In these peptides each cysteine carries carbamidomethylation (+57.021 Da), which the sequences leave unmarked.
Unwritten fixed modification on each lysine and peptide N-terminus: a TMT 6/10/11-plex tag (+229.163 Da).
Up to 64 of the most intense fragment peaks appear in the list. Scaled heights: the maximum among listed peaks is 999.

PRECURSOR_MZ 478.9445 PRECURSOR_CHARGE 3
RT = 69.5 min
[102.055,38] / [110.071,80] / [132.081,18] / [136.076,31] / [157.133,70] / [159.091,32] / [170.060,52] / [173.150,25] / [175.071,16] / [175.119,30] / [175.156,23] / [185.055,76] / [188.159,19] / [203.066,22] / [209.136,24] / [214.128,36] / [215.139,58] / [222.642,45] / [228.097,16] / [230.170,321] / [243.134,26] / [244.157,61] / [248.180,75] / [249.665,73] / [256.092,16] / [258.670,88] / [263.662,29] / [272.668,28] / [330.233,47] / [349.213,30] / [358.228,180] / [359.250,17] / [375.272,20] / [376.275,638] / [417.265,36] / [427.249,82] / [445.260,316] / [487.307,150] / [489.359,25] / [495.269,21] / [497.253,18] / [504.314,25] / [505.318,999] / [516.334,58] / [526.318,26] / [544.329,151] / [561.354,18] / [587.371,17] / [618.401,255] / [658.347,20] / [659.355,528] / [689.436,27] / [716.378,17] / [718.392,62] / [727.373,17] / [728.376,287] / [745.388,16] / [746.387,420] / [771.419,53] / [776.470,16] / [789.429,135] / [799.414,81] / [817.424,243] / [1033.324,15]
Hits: {"QSVDSAIEK": "confident"}
Chemical formula: C56[13C]8H109N13[15N]2O21
Calculated monoisotopic mass: 1433.8132 Da
Bond coverage: 8 of 8
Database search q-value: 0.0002
Residues the ladder does not order: none
Peak assignments: 102.055 immonium E, 175.071 int. DS-CO, 185.055 int. DS-H2O, 203.066 int. DS, 215.139 int. IE-CO, 230.170 cleaved tag, 243.134 int. IE, 244.157 y2-H2O(2+), 330.233 a1, 358.228 b1, 359.250 y1-NH3, 376.275 y1, 417.265 a2, 427.249 b2-H2O, 445.260 b2, 487.307 y2-H2O, 505.318 y2, 516.334 a3, 526.318 b3-H2O, 544.329 b3, 618.401 y3, 659.355 b4, 689.436 y4, 718.392 a5, 728.376 b5-H2O, 746.387 b5, 776.470 y5, 789.429 a6, 799.414 b6-H2O, 817.424 b6

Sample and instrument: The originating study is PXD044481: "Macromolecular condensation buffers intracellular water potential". The specimen is from Mus musculus. Enzymatic digestion was performed using trypsin. Data were collected with HCD fragmentation on Q Exactive.